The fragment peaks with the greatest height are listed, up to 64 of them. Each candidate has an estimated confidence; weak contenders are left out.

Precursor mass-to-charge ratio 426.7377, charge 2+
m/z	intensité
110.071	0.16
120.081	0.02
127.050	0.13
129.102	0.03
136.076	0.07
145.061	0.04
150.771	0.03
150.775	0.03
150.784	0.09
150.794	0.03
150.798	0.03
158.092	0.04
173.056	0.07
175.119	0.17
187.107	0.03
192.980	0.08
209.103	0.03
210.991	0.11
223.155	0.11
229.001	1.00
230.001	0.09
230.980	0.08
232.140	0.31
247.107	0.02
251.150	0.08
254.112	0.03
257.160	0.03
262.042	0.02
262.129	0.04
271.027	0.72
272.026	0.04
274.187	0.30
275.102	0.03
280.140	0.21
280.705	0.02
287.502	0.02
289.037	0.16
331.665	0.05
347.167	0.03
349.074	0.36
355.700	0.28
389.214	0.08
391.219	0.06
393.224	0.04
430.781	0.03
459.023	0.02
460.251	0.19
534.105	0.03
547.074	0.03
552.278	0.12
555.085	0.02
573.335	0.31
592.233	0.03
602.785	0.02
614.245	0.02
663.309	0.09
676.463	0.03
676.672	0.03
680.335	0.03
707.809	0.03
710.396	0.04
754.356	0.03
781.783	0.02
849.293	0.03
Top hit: AAHIIDGR
Match probability: 99%
PTMs: none | Formula: C36H61N13O11 | From protein: acetylglutamate kinase (CHLRE_01g015000v5, A8HPI1) | Organism: Chlamydomonas reinhardtii | Measured neutral mass: 851.461 Da | Residues whose order the peaks leave open: none
Fragment annotation:
imm(H): 110.071
y1-NH3: 158.092
y1: 175.119
y2: 232.140
b3-H2O: 262.129
b3: 280.140
y3: 347.167
y6(2+): 355.700
y7(2+): 391.219
b4: 393.224
y4: 460.251
y5: 573.335
y6: 710.396

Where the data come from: Organism(s): Chlamydomonas reinhardtii. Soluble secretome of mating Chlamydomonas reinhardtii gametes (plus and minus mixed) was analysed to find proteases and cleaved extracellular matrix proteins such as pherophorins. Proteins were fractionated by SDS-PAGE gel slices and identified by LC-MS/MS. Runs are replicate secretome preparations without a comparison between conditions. Conditions of this sample: material: soluble secretome of mating gametes; extract: SDS-PAGE gel slice, tryptic digest. Digestion protease: trypsin. Run on Orbitrap Fusion.